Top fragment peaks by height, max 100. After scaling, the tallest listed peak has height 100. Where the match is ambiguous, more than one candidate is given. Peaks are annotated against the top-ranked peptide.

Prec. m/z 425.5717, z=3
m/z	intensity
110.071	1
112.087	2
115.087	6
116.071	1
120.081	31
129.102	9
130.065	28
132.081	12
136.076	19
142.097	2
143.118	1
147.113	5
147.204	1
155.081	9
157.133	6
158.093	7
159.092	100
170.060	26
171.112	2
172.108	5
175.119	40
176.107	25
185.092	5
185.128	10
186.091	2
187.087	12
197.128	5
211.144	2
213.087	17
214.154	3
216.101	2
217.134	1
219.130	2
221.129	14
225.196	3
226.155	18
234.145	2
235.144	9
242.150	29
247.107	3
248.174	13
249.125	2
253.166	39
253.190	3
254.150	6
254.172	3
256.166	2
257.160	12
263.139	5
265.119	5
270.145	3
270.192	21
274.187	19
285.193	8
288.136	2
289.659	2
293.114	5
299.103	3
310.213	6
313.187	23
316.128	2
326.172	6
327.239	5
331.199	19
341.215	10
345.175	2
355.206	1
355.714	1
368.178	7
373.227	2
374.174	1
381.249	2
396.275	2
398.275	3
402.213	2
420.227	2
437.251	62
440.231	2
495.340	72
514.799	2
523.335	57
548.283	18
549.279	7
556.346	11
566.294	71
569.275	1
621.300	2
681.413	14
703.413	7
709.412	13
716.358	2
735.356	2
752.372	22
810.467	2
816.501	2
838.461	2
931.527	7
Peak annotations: 175.119 y1, 274.187 y2, 437.251 y3, 219.130 y3++, 566.294 y4, 752.372 y5, 270.192 b2, 523.335 b5, 709.412 b6, 838.461 b7, 158.093 y1-NH3, 257.160 y2-NH3, 420.227 y3-NH3, 548.283 y4-H2O, 368.178 y5-NH3++, 253.166 b2-NH3, 495.340 a5, 810.467 a7, 155.081 int. PG, 235.144 int. YV-CO, 254.150 int. PGV, 263.139 int. YV, 265.119 int. EY-CO, 288.136 int. WE-CO, 293.114 int. EY, 316.128 int. WE, 440.231 int. PGVW, 569.275 int. PGVWE, 112.087 R-NH3 immonium, 136.076 Y immonium, 159.092 W immonium
Assignment: LRPGVWEYVR
Match probability: 0.99
Also possible: none
Monoisotopic mass: 1273.6931 Da | Mass error: +0.1 ppm | Matched intensity: 58% | Bonds covered: 6 of 9 | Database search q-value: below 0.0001 | Observed mass: 1273.693 Da | Order not fixed by the main ion series: L1-R2, P3-V5

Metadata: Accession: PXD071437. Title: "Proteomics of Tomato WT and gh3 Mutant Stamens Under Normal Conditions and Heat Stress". The sample is from Solanum lycopersicum. Experimental condition: strain: Micro-Tom; material: stamens from 10 mm floral buds. Digested with trypsin. Data acquired on Q Exactive.